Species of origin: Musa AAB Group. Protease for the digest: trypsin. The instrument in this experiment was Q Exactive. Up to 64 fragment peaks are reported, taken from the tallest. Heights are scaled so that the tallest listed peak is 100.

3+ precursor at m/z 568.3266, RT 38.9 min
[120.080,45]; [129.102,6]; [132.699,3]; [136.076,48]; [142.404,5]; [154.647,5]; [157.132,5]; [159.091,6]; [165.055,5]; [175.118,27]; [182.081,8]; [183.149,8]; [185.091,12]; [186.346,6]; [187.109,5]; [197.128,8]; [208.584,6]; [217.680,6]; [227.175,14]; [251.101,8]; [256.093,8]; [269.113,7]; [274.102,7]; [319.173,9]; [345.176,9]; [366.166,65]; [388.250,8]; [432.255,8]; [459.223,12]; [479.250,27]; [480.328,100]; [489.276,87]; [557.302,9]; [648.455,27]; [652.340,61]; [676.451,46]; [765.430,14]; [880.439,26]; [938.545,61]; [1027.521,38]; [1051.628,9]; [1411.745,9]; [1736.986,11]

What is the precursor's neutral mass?
Computed: 1701.958 Da. Method: (m/z − 1.00728) × 3.

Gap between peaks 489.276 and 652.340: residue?
The two peaks differ by 163.064; this matches tyrosine (Y), residue mass 163.063.

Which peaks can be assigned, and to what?
* 175.118 = y1+ +R
* 319.173 = y3+ +GS
* 432.255 = y4+ +I
* 489.276 = y5+ +G
* 652.340 = y6+ +Y
* 765.430 = y7+ +L
* 1027.521 = y9+ +FD
* 480.328 = b4+
* 676.451 = b6+ +PV
* 938.545 = b8+ +FD
* 1051.628 = b9+ +L
* 648.455 = a6+
* 197.128 = internal PV
* 459.223 = internal PVFD
* 120.080 = imm F
* 136.076 = imm Y

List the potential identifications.
RIPIPVFDLYGIGSR, probability 0.99

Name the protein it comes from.
(wild Malaysian banana) hypothetical protein (GSMUA_216910.1, A0A804IBV4, Musa acuminata), residues 162 to 176.